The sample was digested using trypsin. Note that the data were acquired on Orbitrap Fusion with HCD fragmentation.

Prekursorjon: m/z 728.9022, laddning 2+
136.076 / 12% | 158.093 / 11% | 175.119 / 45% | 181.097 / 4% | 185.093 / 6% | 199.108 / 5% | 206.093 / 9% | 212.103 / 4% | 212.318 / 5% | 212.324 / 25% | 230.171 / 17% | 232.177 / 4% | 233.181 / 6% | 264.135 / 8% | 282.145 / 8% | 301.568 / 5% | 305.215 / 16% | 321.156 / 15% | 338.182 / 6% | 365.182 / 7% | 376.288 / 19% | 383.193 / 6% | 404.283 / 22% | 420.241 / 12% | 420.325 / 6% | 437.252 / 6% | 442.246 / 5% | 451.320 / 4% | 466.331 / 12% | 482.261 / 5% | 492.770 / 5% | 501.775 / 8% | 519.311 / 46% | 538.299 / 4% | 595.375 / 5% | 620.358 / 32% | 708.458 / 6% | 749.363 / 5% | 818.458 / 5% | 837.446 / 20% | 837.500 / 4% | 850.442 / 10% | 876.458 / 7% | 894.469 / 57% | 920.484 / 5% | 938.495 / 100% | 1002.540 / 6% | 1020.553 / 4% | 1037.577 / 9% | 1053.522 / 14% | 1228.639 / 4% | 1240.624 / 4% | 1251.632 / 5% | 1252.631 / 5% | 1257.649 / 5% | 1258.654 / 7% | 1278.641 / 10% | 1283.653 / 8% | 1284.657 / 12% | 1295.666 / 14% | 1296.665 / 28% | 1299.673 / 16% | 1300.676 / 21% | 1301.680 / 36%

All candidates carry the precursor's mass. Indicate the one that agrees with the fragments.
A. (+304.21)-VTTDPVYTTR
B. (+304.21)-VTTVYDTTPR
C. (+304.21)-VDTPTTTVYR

C, namely (+304.21)-VDTPTTTVYR. Matched b and y ion counts: 4 for A, 3 for B and 12 for C.

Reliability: almost certain
Ions assigned: immonium Y at 136.076, y1-NH3 at 158.093, y1 at 175.119, int TP-H2O at 181.097, int TP at 199.108, whole tag at 305.215, y2-NH3 at 321.156, y2 at 338.182, a1 at 376.288, b1 at 404.283, y3 at 437.252, b2 at 519.311, y4 at 538.299, b3 at 620.358, b5 at 818.458, y7 at 837.446, y8-H2O at 920.484, y8 at 938.495, b7-H2O at 1002.540, b7 at 1020.553, y9 at 1053.522